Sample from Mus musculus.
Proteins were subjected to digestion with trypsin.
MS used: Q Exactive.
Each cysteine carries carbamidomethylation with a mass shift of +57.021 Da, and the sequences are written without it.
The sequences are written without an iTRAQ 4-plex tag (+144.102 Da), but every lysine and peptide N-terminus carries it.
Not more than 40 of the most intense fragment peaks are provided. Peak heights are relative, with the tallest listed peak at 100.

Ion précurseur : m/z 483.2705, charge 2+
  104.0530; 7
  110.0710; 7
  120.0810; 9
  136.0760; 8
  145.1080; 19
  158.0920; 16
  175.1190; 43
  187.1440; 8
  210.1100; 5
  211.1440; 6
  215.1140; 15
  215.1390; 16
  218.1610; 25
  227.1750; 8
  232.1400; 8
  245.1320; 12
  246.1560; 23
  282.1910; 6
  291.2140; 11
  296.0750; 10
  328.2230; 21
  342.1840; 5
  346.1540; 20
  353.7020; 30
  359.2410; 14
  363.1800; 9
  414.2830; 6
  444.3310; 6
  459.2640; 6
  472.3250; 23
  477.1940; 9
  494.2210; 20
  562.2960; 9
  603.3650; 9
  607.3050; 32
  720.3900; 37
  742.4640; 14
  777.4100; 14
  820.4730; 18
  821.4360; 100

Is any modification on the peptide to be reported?
No, none.

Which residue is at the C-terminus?
R, arginine.

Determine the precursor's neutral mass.
Subtract 1.00728 from the m/z and multiply the result by 2: 964.526 Da.

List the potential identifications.
TILMMGR (prob. 99%)

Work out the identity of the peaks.
104.0530 Imm-M | 145.1080 whole tag | 158.0920 y1-17 | 175.1190 y1 | 215.1140 y2-17 | 218.1610 a1 | 227.1750 int IL | 232.1400 y2 | 245.1320 int LM | 246.1560 b1 | 346.1540 y3-17 | 359.2410 b2 | 363.1800 y3 | 444.3310 a3 | 472.3250 b3 | 477.1940 y4-17 | 494.2210 y4 | 603.3650 b4 | 607.3050 y5 | 720.3900 y6

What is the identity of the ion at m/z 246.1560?
The peak at m/z 246.1560 is assigned to b1, which represents the first residue (T), charge 1+.

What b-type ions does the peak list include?
b1, b2, b3 and b4.